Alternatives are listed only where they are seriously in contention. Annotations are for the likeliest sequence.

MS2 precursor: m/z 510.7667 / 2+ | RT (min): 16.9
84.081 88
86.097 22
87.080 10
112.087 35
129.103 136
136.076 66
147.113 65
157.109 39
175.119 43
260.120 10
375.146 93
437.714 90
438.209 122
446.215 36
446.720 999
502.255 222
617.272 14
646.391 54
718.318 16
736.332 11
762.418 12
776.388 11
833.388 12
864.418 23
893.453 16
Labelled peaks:
Imm-K-NH3 84.081
Imm-L/I 86.097
Imm-R-NH3 112.087
y(1)-H2O 129.103
y(1) 147.113
b(2) 260.120
b(3) 375.146
b(7)++ 437.714
p-NH3++ 502.255
b(5) 617.272
y(5) 646.391
b(6) 718.318
y(7) 864.418
Interpretation: RCDELTRK
Confidence: firm
Other possibilities: nothing close
Mods: none
Monoisotopic mass: 1019.5182 Da
Intensity explained: 39%
Bond coverage: 6 of 7
Neutral mass: 1019.519 Da
Residues the ladder does not order: E4-L5

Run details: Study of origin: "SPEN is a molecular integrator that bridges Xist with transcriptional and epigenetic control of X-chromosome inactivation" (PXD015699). This sample is of Mus musculus origin. Recorded for this sample: material: nuclear extract; extract: GFP-trap immunoprecipitate. Digestion enzyme: trypsin. The measurements used Q Exactive HF-X as the mass spectrometer and HCD for fragmentation.